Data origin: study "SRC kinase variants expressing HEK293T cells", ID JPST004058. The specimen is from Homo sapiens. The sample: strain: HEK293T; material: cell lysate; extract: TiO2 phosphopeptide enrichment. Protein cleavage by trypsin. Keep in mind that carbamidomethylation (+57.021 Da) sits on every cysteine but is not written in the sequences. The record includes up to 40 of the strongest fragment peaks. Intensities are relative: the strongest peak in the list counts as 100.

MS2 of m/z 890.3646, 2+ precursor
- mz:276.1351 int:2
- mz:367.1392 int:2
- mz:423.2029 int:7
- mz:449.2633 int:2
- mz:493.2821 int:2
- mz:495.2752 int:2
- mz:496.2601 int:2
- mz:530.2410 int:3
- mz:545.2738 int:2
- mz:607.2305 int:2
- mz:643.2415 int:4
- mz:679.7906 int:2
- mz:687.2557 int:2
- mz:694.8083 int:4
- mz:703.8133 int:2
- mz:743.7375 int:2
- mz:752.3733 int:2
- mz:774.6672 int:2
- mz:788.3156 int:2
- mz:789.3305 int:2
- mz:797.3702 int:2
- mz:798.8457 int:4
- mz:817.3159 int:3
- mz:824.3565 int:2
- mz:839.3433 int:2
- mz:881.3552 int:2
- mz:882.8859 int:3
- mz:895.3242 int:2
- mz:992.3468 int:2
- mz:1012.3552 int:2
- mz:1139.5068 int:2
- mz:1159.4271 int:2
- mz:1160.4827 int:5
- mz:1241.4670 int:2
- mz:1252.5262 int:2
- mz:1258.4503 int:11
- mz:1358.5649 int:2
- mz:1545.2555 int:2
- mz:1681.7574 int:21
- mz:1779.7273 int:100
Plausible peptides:
- GFAFVTFDDHDS[Phospho]VDK: 0.99
Formula: C77H107N18O29P
Theoretical neutral mass: 1778.7189 Da
Intensity explained: 65%
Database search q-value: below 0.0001
Observed mass: 1778.715 Da
Stretches of unproven order: G1-F2, T6-D8, D9-H10, S12-D14
Ion assignments: 1779.73 (precursor); 1258.45 (y10); 423.20 (b4); 1160.48 (y10-H3PO4); 643.24 (y5); 817.32 (b14^2+); 895.32 (y7); 788.32 (y13^2+); 703.81 (y12-H3PO4^2+); 992.35 (y8-H2O); 752.37 (b7-H2O); 1252.53 (b11); 881.36 (precursor-H2O^2+); 276.14 (b3)